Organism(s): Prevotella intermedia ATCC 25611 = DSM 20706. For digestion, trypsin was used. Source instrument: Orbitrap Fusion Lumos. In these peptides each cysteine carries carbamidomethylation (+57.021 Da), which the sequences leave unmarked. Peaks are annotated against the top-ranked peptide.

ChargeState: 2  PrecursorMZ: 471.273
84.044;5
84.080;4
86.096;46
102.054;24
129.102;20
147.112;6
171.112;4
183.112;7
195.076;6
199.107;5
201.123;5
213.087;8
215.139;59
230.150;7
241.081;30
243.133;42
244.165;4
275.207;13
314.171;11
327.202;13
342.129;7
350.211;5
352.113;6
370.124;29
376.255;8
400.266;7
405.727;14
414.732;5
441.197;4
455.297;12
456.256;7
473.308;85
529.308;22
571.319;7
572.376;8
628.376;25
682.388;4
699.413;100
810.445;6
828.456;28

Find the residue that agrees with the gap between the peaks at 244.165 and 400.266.
Gap: 156.101 | Match: arginine (R) | Residue mass: 156.101

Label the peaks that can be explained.
imm. E-H2O at 84.044; imm. K-NH3 at 84.080; imm. L/I at 86.096; imm. E at 102.054; y(1)-H2O+ at 129.102; y(1)+ at 147.112; internal AV at 171.112; a(2)+ at 215.139; b(2)+ at 243.133; y(2)+ at 244.165; b(3)+ at 314.171; y(6)++ at 350.211; y(3)+ at 400.266; y(7)-H2O++ at 405.727; y(7)++ at 414.732; internal AVER at 456.256; y(4)+ at 529.308; y(5)+ at 628.376; y(6)-NH3+ at 682.388; y(6)+ at 699.413; y(7)-H2O+ at 810.445; y(7)+ at 828.456

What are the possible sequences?
LEAVERPK
How sure: confident

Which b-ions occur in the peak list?
b2 and b3.

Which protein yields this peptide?
Transcription elongation factor GreA (greA, A0A0S3UJR8), residues 19 to 26.